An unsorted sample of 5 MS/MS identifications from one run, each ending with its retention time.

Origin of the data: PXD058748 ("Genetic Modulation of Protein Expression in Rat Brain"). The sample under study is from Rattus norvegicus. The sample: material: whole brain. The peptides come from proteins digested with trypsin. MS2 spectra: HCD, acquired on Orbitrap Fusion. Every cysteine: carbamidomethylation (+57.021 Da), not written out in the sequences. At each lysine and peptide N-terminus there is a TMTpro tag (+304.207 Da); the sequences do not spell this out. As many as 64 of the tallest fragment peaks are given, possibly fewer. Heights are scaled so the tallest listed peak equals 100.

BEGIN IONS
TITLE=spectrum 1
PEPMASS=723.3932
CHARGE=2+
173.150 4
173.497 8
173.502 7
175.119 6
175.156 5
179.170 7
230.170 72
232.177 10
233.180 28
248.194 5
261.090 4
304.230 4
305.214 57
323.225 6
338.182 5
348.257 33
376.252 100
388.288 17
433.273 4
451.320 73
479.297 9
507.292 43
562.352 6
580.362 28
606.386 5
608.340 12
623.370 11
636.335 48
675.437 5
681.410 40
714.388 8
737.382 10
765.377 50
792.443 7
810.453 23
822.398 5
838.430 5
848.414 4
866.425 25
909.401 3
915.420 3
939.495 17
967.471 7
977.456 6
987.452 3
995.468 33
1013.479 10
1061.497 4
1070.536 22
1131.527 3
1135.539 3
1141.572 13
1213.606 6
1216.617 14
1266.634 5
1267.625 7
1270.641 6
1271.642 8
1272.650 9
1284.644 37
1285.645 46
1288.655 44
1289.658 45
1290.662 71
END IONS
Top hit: AMEETEK
Chance of being right: 99%
Identified fragments:
261.09: int ME
305.21: cleaved tag
348.26: a1
376.25: b1
451.32: y1
479.30: a2
507.29: b2
562.35: y2-H2O
580.36: y2
608.34: a3
636.34: b3
681.41: y3
714.39: p-H2O^2
737.38: a4
765.38: b4
792.44: y4-H2O
810.45: y4
838.43: a5
848.41: b5-H2O
866.43: b5
939.50: y5
967.47: a6
977.46: b6-H2O
995.47: b6
1070.54: y6
tR = 23.5 min

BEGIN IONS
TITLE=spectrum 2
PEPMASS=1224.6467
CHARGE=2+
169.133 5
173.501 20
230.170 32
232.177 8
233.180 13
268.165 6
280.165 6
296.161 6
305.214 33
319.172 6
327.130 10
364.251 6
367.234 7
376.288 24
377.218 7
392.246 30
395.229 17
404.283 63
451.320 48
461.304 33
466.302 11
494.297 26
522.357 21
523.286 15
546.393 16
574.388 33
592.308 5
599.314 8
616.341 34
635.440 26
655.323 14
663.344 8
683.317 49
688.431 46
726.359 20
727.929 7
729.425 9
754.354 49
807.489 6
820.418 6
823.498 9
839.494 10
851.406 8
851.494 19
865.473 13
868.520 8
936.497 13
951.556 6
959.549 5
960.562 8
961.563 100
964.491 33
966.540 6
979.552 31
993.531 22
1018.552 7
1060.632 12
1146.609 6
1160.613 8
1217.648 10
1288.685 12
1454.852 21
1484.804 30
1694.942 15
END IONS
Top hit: SMCAPLPVAAQSTTLPSLSGR
Chance of being right: 99%
Identified fragments:
268.17: int PVA
305.21: cleaved tag
319.17: y3
364.25: a1
392.25: b1
523.29: b2
599.31: y6-NH3
616.34: y6
655.32: a3
683.32: b3
726.36: a4
729.43: y7
754.35: b4
851.41: b5
936.50: a6
964.49: b6
1018.55: y10
1146.61: y11
1160.61: b8
1217.65: y12
1288.69: y13
1484.80: y15
1694.94: y17
tR = 82.4 min

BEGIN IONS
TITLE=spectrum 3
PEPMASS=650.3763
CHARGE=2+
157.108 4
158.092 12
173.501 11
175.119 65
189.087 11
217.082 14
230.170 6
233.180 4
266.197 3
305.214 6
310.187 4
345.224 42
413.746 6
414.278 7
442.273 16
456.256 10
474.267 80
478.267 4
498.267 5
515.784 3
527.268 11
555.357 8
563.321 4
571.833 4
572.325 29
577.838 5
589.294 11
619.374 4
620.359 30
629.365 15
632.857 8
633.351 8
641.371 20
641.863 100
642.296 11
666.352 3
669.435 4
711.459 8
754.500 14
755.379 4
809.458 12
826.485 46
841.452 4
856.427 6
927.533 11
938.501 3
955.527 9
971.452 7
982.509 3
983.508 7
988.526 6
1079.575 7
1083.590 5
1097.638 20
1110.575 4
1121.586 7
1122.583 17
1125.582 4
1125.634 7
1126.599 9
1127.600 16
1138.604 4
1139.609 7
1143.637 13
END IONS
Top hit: HLRDEGLR
Chance of being right: 99%
Identified fragments:
157.11: y1-H2O
158.09: y1-NH3
175.12: y1
305.21: cleaved tag
345.22: y3
413.75: b4^2
414.28: a1
442.27: b1
456.26: y4-H2O
474.27: y4
478.27: b5^2
498.27: b6-NH3^2
555.36: b2
563.32: b7^2
589.29: y5
641.37: p-H2O^2
641.86: p-NH3^2
711.46: b3
809.46: b4-NH3
826.49: b4
841.45: y7-NH3
927.53: a5
938.50: b5-NH3
955.53: b5
1097.64: a7
1125.63: b7
tR = 15.0 min

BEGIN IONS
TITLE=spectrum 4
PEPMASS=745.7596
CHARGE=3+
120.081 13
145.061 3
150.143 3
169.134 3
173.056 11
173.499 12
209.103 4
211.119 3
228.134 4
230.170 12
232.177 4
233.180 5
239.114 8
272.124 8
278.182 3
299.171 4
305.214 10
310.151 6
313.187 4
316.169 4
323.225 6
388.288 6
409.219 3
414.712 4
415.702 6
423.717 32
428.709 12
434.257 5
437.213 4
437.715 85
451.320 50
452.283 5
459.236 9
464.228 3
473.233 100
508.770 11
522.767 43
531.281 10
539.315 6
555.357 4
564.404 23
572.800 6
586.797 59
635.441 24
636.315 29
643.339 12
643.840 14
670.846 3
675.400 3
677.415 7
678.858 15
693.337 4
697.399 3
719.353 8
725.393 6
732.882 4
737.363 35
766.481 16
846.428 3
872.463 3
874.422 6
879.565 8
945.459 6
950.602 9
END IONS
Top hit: ESDTHAVQIALMALK
Chance of being right: 99%
Identified fragments:
209.10: int HA
211.12: int TH-CO
228.13: int VQ
239.11: int TH
299.17: int AVQ
305.21: cleaved tag
310.15: int THA
313.19: int QIA
316.17: int ALM
409.22: int THAV
428.71: b5-H2O^2
434.26: b1
437.72: b5^2
451.32: y1
464.23: b6-H2O^2
473.23: b6^2
522.77: b7^2
564.40: y2
586.80: b8^2
635.44: y3
636.32: b3
643.34: b9^2
643.84: b9^2 M+1
678.86: b10^2
719.35: b4-H2O
737.36: b4
766.48: y4
846.43: a5
874.42: b5
879.57: y5
945.46: b6
950.60: y6
tR = 91.3 min

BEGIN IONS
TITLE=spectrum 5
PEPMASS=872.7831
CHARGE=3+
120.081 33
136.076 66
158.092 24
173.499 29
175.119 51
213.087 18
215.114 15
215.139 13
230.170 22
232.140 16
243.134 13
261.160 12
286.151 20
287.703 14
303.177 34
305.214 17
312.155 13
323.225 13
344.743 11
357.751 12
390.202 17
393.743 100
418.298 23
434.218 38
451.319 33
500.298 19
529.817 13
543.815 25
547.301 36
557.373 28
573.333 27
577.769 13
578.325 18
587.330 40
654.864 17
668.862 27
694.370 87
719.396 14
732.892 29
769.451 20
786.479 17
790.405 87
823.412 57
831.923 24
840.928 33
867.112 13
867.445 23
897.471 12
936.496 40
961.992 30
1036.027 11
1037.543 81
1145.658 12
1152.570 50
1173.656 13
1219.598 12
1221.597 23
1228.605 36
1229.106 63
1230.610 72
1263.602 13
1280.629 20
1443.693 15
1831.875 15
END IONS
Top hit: LRPDVNSSYQDTLEFLMAGR
Chance of being right: 99%
Identified fragments:
120.08: immonium F
136.08: immonium Y
158.09: y1-NH3
175.12: y1
213.09: int PD
215.11: y2-NH3
215.14: int TL
232.14: y2
243.13: int LE
261.16: int FL
286.15: y3-NH3
287.70: b2^2
303.18: y3
305.21: cleaved tag
312.16: int PDV
390.20: int LEF
393.74: b4^2
418.30: b1
434.22: y4
500.30: b6^2
543.82: b7^2
547.30: y5
557.37: b2-NH3
578.33: b8-H2O^2
587.33: b8^2
668.86: b9^2
694.37: y6
732.89: b10^2
769.45: b4-NH3
786.48: b4
790.41: b11^2
823.41: y7
831.92: b12-H2O^2
840.93: b12^2
867.11: p-NH3^3
867.45: p-NH3^3 M+1
897.47: b13^2
936.50: y8
961.99: b14^2
1037.54: y9
1145.66: a8
1152.57: y10
1173.66: b8
1263.60: y11-NH3
1280.63: y11
1443.69: y12
tR = 92.8 min